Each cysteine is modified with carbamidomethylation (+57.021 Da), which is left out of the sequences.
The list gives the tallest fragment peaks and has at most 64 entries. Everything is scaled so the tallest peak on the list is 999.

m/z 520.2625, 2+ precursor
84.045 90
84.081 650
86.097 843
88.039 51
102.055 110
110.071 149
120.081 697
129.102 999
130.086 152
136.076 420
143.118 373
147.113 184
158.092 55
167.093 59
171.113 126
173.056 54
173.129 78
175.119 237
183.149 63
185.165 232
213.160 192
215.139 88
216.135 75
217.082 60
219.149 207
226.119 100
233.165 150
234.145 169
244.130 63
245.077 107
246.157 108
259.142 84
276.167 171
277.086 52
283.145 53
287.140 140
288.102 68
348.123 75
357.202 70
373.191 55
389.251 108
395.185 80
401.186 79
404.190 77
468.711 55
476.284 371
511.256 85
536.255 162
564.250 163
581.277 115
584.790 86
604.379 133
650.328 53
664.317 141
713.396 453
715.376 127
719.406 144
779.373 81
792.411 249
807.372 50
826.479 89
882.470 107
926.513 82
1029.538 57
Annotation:
- 175.119: y1 +R
- 389.251: y3 +TI
- 476.284: y4 +S
- 604.379: y5 +K
- 719.406: y6 +D
- 882.470: y7 +Y
- 158.092: y1-NH3
- 511.256: p-H2O^2+
- 84.081: K-NH3 immonium
- 86.097: L/I immonium
- 88.039: D immonium
- 136.076: Y immonium
Top candidate: (ac)-DYDKSTIR
Confidence: high
Modified residues: acetylation on the N-terminus; Elemental formula: C44H70N12O17; Theoretical neutral mass: 1038.4982 Da; Error: +11.8 ppm; Intensity explained: 30%; Order not shown by the fragments: T6-I7

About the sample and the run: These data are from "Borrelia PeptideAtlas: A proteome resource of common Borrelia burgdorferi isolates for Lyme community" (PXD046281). The sample derives from Borreliella burgdorferi. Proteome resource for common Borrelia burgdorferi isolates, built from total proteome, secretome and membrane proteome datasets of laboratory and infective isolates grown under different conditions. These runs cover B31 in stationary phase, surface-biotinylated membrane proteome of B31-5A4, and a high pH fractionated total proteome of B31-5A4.